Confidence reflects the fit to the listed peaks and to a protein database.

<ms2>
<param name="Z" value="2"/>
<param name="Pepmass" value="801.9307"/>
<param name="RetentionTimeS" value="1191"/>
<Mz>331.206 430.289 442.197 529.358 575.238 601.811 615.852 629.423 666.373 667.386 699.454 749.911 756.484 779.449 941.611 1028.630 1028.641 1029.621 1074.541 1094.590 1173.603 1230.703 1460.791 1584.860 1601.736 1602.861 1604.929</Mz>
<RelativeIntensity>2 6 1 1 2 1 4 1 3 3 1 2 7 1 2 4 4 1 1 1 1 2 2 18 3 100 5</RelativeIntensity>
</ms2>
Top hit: AAETSDSK(+57.02)GAVVVGVR
Posterior probability: 40%
Precursor neutral mass: 1601.847 Da
Annotation:
m/z 331.21: y3
m/z 430.29: y4
m/z 529.36: y5
m/z 699.45: y7
m/z 756.48: y8
m/z 941.61: y9
m/z 1028.63: y10
m/z 1230.70: y12
m/z 615.85: y12++
m/z 666.37: y13++
m/z 1460.79: y14
m/z 575.24: b6
m/z 1173.60: b12
m/z 442.20: b5-H2O
m/z 1602.86: prec

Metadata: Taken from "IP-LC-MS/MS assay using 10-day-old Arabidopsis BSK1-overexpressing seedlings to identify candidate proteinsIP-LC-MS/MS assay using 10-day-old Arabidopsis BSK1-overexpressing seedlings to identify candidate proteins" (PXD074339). The sample was taken from Arabidopsis thaliana. Proteolysis: trypsin. Tandem mass spectra were obtained on timsTOF Pro by means of CID fragmentation.